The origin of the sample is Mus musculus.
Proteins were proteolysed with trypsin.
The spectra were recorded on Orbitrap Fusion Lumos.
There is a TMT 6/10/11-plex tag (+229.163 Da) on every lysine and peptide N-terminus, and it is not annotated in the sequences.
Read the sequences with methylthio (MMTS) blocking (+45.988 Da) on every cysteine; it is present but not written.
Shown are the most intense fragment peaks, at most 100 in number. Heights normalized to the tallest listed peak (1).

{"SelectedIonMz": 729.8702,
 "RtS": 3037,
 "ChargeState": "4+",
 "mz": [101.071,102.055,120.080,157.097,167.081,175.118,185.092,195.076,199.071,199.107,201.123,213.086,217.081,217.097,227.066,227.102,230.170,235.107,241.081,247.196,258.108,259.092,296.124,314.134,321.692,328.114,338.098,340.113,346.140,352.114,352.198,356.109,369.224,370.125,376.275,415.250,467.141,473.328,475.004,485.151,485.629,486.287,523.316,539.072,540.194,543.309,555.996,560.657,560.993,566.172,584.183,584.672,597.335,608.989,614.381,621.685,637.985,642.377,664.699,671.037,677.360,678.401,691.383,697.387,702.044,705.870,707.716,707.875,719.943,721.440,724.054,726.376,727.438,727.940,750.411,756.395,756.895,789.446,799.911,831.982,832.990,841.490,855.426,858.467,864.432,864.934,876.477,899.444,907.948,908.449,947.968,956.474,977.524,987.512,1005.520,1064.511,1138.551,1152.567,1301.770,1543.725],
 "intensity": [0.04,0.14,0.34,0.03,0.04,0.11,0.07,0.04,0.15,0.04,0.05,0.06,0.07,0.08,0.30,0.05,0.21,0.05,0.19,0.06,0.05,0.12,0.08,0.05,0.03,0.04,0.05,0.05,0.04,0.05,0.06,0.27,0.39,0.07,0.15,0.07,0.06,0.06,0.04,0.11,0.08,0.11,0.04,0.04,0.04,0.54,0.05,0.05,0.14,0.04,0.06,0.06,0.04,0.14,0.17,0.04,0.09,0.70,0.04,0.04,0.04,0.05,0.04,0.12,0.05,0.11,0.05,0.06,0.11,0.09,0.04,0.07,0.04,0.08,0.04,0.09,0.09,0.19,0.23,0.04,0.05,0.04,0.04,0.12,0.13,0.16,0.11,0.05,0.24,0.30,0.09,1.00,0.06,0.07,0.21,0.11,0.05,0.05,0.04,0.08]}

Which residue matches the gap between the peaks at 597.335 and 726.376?
A difference of 129.041 is observed; it matches glutamate (E), residue mass 129.043.

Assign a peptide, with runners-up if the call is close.
NAAGVFSEPSESTGAITARDEVEPPR
Match confidence: 99%

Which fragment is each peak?
175.118: y1 +R | 369.224: y3 +PP | 597.335: y5 +VE | 726.376: y6 +E | 677.360: y12++ | 705.870: y13++ +G | 756.395: y14++ +T | 799.911: y15++ +S | 864.432: y16++ +E | 907.948: y17++ +S | 956.474: y18++ +P | 637.985: y18+++ | 1064.511: y20++ +SE | 415.250: b2 +NA | 486.287: b3 +A | 543.309: b4 +G | 642.377: b5 +V | 789.446: b6 +F | 876.477: b7 +S | 1005.520: b8 +E | 352.198: y3-NH3 | 1152.567: y10-NH3 | 855.426: y16-H2O++ | 947.968: y18-NH3++ | 858.467: b7-H2O | 987.512: b8-H2O | 614.381: a5 | 977.524: a8 | 157.097: int. GV | 167.081: int. PS-H2O | 185.092: int. PS | 199.071: int. SE-H2O | 199.107: int. EP-CO | 217.081: int. SE | 217.097: int. FS-H2O | 227.102: int. EP | 235.107: int. FS | 296.124: int. SEP-H2O | 314.134: int. SEP | 102.055: imm(E) | 120.080: imm(F) | 230.170: whole tag | 756.895: y14++ iso1 | 864.934: y16++ iso1 | 908.449: y17++ iso1